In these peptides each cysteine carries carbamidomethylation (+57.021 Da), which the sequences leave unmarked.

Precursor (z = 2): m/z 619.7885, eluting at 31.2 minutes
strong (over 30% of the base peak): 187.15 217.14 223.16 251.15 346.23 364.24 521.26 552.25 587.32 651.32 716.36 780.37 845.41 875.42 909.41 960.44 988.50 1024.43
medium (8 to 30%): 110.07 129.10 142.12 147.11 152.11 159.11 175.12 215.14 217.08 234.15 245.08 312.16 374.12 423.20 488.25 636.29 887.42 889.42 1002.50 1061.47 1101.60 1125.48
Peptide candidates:
* LTDEEVEM[Oxidation]TR | 0.99
Mods: oxidation on M8; Molecular formula: C49H83N13O22S; Precursor mass error: +10.3 ppm; Organism: Homo sapiens
Marked peaks: y1 = 175.12; a2 = 187.15; b2 = 215.14; b3-H2O = 312.16; int DEE = 374.12; y3 = 423.20; y4-CH4SO = 488.25; y4 = 552.25; y5-CH4SO = 587.32; y5 = 651.32; y6-CH4SO = 716.36; y6 = 780.37; y7 = 909.41; y8-CH4SO = 960.44; y8 = 1024.43; y9 = 1125.48

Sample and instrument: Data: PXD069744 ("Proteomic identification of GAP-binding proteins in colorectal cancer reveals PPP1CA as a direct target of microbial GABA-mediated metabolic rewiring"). Organism(s): Homo sapiens. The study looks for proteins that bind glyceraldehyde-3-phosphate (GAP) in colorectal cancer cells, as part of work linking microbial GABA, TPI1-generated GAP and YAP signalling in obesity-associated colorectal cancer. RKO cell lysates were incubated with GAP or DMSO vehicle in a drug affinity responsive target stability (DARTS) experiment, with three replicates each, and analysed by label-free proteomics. Proteins were cut into peptides with trypsin. MS/MS on Orbitrap Fusion Lumos, fragmentation by HCD.